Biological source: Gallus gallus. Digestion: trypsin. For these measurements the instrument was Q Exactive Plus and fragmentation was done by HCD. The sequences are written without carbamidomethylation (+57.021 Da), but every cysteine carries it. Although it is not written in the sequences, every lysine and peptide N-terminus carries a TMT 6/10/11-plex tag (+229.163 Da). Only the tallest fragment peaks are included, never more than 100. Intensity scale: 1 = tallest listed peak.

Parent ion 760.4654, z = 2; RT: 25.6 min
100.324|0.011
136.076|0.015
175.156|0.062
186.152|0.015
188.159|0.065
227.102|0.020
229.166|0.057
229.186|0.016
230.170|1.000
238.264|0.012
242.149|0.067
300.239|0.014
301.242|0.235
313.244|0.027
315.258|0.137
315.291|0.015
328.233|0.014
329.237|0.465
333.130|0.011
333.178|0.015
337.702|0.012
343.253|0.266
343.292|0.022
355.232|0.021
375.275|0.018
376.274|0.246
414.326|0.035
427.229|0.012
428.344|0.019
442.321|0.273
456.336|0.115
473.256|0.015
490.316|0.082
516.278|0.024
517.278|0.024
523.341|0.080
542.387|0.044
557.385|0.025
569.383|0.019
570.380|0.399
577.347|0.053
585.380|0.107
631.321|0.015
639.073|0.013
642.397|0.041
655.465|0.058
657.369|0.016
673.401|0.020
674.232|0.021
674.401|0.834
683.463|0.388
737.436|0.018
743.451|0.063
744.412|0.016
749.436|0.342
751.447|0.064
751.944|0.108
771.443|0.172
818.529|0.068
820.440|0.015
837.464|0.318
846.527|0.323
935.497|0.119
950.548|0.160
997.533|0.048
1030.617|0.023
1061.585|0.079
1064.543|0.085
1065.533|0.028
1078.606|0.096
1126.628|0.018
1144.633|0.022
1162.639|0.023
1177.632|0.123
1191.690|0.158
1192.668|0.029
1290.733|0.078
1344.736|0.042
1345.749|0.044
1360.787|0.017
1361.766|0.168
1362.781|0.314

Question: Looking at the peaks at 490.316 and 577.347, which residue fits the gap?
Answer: Peak-to-peak difference 87.031; matches serine (S), residue mass 87.032.

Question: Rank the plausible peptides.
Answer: VIQLYPSNK
Match probability: 99%

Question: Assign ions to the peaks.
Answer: 136.076 is imm(Y); 230.170 is tag ion; 242.149 is internal IQ; 301.242 is a1; 329.237 is b1; 337.702 is y4^2+; 355.232 is internal IQL; 376.274 is y1; 414.326 is a2; 442.321 is b2; 490.316 is y2; 542.387 is a3; 570.380 is b3; 577.347 is y3; 655.465 is a4; 657.369 is y4-NH3; 674.401 is y4; 683.463 is b4; 751.944 is precursor-NH3^2+; 818.529 is a5; 820.440 is y5-NH3; 837.464 is y5; 846.527 is b5; 950.548 is y6; 1030.617 is b7; 1061.585 is y7-NH3; 1078.606 is y7; 1191.690 is y8
Likely interfering peptide: IIEGEPEFK, 2+, precursor 760.44. Ions: 456.336 is b2; 523.341 is y2; 585.380 is b3; 642.397 is b4; 749.436 is y4; 771.443 is b5; 935.497 is y6; 997.533 is b7; 1064.543 is y7; 1177.632 is y8